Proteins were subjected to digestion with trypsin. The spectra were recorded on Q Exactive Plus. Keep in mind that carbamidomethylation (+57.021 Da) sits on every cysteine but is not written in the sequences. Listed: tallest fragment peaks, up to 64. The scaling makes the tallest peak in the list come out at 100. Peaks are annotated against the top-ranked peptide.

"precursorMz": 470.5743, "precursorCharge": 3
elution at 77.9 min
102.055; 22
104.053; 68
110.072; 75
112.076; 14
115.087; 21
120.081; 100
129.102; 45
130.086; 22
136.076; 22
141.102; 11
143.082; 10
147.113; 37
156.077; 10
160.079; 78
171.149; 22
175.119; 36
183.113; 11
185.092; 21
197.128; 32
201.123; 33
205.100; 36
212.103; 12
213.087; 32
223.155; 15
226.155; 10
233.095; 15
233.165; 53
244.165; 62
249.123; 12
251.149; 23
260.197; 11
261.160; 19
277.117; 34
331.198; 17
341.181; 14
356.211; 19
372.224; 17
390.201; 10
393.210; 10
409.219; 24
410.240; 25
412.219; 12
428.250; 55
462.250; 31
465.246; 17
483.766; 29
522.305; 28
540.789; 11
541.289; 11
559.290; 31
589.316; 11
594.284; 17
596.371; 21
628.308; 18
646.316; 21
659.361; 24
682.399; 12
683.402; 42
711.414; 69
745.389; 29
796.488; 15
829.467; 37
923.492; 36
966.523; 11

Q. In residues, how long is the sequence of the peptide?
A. Residues: 12.

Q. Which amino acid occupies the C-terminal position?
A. R, that is, arginine.

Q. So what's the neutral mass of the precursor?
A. The neutral mass is 1408.701 Da, from (m/z − 1.00728) × 3.

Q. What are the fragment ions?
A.
m/z 175.119: y1
m/z 409.219: y3
m/z 522.305: y4
m/z 659.361: y5
m/z 829.467: y7
m/z 966.523: y8
m/z 483.766: y8(2+)
m/z 540.789: y9(2+)
m/z 589.316: y10(2+)
m/z 393.210: y10(3+)
m/z 233.095: b2
m/z 205.100: a2
m/z 104.053: Imm-M
m/z 110.072: Imm-H
m/z 120.081: Imm-F
m/z 541.289: y9(2+) isotope

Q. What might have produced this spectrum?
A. MTPNHGLHLSFR
Probability: 99%